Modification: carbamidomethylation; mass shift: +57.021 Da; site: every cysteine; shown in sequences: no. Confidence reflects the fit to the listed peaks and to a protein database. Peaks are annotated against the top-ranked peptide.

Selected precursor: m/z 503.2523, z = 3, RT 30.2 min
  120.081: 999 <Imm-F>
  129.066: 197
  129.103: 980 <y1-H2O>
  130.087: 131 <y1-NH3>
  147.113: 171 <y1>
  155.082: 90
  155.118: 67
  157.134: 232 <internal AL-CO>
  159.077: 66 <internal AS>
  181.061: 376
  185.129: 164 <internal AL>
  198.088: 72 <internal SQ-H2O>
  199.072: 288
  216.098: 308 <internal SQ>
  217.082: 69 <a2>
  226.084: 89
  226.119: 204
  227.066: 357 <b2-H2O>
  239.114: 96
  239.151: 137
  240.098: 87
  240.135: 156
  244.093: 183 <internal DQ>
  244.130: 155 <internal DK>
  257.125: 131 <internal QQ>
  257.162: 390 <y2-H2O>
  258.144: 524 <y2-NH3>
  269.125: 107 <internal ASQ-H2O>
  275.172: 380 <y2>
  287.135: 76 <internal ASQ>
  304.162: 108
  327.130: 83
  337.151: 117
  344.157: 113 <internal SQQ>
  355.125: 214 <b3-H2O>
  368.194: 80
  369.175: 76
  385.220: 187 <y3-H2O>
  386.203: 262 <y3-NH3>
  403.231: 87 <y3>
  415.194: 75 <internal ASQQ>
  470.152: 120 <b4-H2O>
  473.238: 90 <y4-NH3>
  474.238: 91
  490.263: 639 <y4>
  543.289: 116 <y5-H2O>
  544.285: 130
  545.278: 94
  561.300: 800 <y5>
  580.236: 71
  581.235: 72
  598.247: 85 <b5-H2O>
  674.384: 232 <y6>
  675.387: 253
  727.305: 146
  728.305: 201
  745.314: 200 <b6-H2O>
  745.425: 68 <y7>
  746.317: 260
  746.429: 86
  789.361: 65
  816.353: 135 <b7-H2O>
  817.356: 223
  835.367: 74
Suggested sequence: EDQDKFALASQQK
Match probability: 99%
Alternatives: none close
PTMs: none
Molecular formula: C64H102N18O24
Theoretical neutral mass: 1506.7314 Da
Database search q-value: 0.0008
Neutral mass: 1506.735 Da

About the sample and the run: Experimental condition: organism: Clostridium kluyveri-dominated enrichment culture; material: cell pellet; medium: mineral medium. Protease used: trypsin. The peptide ions were fragmented by HCD; the mass spectrometer was Q Exactive.